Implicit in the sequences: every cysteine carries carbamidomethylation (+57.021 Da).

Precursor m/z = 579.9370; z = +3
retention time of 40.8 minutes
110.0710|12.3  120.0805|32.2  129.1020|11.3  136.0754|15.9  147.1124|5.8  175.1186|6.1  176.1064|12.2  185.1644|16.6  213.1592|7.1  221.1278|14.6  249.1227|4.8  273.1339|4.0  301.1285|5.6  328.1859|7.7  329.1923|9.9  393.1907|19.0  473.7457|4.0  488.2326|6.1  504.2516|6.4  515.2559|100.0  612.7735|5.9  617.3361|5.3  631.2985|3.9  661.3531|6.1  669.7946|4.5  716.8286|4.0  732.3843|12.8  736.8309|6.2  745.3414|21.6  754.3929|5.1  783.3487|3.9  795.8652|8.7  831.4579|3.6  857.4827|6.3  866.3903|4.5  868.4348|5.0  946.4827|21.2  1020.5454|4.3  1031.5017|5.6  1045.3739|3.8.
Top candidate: FTGGNTEYNHLSNGAR
Probability: 99%
Modified residues: none
Calculated mass: 1736.7867 Da
Precursor mass error: +1.4 ppm
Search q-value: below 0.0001
Order not fixed by the main ion series: G4-N5, T6-E7, S12-A15
Interpreted peaks: 120.0805 -> imm F | 745.3414 -> y14 2+ | 136.0754 -> imm Y | 221.1278 -> a2 | 110.0710 -> imm H | 795.8652 -> y15 2+ | 504.2516 -> y5 | 736.8309 -> y14-NH3 2+ | 175.1186 -> y1 | 1031.5017 -> y9 | 617.3361 -> y6 | 754.3929 -> y7 | 868.4348 -> y8 | 249.1227 -> b2 | 716.8286 -> y13 2+ | 631.2985 -> y11 2+
Apparently also in the isolation window: LVDVAAAEKDK, charge 2, m/z 579.82; its peaks: 147.1124 -> y1 | 213.1592 -> b2 | 328.1859 -> b3 | 661.3531 -> y6 | 732.3843 -> y7 | 831.4579 -> y8 | 946.4827 -> y9

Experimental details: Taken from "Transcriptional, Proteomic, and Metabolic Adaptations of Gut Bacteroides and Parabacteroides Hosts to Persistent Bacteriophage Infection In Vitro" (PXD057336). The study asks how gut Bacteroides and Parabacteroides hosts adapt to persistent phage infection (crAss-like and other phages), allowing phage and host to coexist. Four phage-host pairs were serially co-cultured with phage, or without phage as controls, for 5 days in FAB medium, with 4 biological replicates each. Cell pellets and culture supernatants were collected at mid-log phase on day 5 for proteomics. Digestion protease: trypsin. Fragmentation by HCD; spectra measured on Orbitrap Exploris 480.